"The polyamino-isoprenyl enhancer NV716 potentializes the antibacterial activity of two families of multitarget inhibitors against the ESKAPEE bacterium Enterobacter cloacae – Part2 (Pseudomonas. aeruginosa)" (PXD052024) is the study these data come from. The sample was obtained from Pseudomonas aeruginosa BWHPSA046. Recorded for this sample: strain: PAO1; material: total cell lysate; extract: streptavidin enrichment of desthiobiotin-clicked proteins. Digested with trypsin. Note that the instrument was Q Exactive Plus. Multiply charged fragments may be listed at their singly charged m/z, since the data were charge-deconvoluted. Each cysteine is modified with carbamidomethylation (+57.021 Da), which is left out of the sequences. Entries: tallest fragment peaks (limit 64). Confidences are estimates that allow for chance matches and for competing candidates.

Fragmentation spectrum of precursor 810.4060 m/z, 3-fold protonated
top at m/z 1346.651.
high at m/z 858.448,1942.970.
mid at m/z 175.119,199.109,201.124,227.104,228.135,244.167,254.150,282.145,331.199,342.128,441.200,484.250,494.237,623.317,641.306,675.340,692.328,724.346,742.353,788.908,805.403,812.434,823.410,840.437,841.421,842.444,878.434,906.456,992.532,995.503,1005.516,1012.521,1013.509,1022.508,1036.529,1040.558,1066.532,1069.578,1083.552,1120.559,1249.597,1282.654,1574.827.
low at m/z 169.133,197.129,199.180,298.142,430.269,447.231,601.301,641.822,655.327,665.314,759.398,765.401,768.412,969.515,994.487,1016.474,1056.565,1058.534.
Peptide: HLNEFTVK[Carbamyl]APEDVTLM[Oxidation]DVSPK
Confidence in the match: 0.90
Also possible: -
Modified residues: carbamylation on K8 and oxidation on M16
Chemical formula: C106H169N27O36S
Calculated mass: 2428.1944 Da
Matched intensity: 61%
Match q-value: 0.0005
Observed mass: 2428.196 Da
Order taken from the database: H1-E4, M16-D17, P20-K21
Fragment annotation: {"244.167": "y_2", "331.199": "y_3", "430.269": "y_4", "692.328": "y_6", "805.403": "y_7", "906.456": "y_8", "1005.516": "y_9", "1120.559": "y_10", "1249.597": "y_11", "1346.651": "y_12", "494.237": "b_4", "641.306": "b_5", "742.353": "b_6", "841.421": "b_7", "1012.521": "b_8", "1083.552": "b_9", "655.327": "b_11^2", "1282.654": "y_12-CH4SO", "665.314": "y_12-NH3^2", "724.346": "b_6-H2O", "823.410": "b_7-H2O", "995.503": "b_8-NH3", "1066.532": "b_9-NH3", "199.109": "int PE-CO", "201.124": "int TV", "227.104": "int PE", "228.135": "int LN", "298.142": "int APE", "342.128": "int PED", "441.200": "int PEDV"}